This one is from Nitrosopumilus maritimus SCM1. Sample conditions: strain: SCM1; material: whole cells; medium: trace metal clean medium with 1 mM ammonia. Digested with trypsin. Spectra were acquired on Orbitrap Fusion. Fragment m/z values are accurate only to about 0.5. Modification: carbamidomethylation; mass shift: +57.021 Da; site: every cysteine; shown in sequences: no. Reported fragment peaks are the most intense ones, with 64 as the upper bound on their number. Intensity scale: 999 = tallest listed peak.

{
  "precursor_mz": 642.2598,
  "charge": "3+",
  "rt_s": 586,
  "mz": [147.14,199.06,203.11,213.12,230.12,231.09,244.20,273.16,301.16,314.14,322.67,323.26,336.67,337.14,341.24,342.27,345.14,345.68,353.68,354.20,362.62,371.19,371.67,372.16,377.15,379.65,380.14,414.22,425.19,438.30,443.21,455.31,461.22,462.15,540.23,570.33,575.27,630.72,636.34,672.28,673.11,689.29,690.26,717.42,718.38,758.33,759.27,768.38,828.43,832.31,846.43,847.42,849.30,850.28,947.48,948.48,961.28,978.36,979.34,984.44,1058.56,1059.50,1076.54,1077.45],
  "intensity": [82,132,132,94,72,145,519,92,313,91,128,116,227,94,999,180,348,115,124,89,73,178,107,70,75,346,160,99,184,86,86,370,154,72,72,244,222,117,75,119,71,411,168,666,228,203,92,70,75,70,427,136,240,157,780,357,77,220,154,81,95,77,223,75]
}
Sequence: HYCNNCETEFDNPPK [99%]
Modified residues: only the fixed ones | Share of listed intensity explained: 72% | From protein: Uncharacterized protein (Nmar_0689, A9A496) | Position in protein: 48-62 | Protein's organism: Nitrosopumilus maritimus | Order taken from the database: H1-Y2
Fragment annotation: 147.14: y1, 231.09: b3++, 244.20: y2, 273.16: a2, 301.16: b2, 323.26: y3-H2O, 341.24: y3, 345.14: b5++, 425.19: b6++, 438.30: y4-NH3, 443.21: b3-H2O, 455.31: y4, 461.22: b3, 540.23: b8++, 570.33: y5, 575.27: b4, 636.34: parent-H2O+++, 672.28: b5-NH3, 689.29: b5, 690.26: b5 13C, 717.42: y6, 718.38: y6 13C, 828.43: y7-H2O, 846.43: y7, 847.42: y7 13C, 849.30: b6, 850.28: b6 13C, 947.48: y8, 948.48: y8 13C, 961.28: b7-NH3, 978.36: b7, 979.34: b7 13C, 1058.56: y9-H2O, 1076.54: y9, 1077.45: y9 13C